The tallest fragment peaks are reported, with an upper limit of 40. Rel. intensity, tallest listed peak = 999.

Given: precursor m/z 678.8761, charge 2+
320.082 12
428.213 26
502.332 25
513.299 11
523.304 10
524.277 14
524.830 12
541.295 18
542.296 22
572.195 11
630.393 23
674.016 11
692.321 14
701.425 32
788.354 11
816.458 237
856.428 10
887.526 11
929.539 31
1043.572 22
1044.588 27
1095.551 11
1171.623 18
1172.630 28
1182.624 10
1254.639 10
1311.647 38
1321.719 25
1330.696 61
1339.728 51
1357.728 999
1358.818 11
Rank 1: LAENIDAQLK(+86.04)R
Confidence: fairly high
Elemental formula: C58H101N17O20
Calculated monoisotopic mass: 1355.7409 Da
Explained intensity: 26%
Bonds covered: 8 of 10
Protein match: Nuclear pore glycoprotein p62 (Nup62, Q63850)
Neutral mass: 1355.738 Da
Interpreted peaks:
y6: 816.458
y5: 701.425
y7: 929.539
y9: 1172.630
b4: 428.213
y3: 502.332
y4: 630.393
y8: 1043.572
b5: 541.295
b5-NH3: 524.277
y8-H2O++: 513.299
b10: 1182.624

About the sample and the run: The material is from Mus musculus. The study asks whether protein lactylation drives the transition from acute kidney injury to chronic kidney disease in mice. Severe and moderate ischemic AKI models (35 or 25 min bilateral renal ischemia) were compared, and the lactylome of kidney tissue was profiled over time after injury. Sample details: material: kidney. The protein sample was treated with trypsin for digestion. The spectra were recorded on timsTOF Pro. The peak lists were processed by MaxQuant, which moves fragments of known charge to their 1+ m/z.